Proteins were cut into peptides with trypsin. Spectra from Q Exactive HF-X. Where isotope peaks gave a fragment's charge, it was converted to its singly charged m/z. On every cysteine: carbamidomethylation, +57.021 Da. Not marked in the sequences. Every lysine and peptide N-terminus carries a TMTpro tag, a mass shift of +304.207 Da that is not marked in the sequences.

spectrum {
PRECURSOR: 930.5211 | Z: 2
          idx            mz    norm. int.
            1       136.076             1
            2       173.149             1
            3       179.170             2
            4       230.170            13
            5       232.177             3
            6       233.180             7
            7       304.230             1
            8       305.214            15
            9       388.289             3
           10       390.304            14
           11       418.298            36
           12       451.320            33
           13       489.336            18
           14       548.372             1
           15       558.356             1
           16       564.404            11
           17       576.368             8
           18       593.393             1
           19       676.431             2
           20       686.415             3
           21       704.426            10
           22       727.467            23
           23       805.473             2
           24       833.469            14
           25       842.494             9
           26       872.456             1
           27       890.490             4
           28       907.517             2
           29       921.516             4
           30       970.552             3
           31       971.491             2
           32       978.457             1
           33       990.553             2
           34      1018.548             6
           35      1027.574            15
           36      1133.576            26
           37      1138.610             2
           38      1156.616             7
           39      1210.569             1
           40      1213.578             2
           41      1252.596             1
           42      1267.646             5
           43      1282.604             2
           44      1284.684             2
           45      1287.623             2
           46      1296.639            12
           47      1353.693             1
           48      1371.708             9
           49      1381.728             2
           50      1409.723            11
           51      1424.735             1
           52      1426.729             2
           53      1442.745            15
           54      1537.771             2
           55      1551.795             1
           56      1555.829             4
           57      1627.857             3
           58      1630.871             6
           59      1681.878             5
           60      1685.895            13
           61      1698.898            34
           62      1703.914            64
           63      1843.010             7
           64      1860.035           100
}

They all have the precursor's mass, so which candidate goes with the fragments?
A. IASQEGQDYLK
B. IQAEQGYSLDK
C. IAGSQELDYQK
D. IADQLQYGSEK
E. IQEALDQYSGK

IASQEGQDYLK, candidate A.

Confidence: 99%
Explained peaks: y1 at 451.32, y2 at 564.40, y3 at 727.47, y4 at 842.49, y5 at 970.55, y6 at 1027.57, y7 at 1156.62, y8 at 1284.68, y9 at 1371.71, y10 at 1442.75, b1 at 418.30, b2 at 489.34, b3 at 576.37, b4 at 704.43, b5 at 833.47, b6 at 890.49, b7 at 1018.55, b8 at 1133.58, b9 at 1296.64, b10 at 1409.72, y7-H2O at 1138.61, y8-NH3 at 1267.65, y9-H2O at 1353.69, y10-H2O at 1424.74, b3-H2O at 558.36, b4-H2O at 686.42, a1 at 390.30, a3 at 548.37, a4 at 676.43, a5 at 805.47, a7 at 990.55, a10 at 1381.73, p-H2O 2+ at 921.52, p at 1860.04, Imm-Y at 136.08, tag ion at 305.21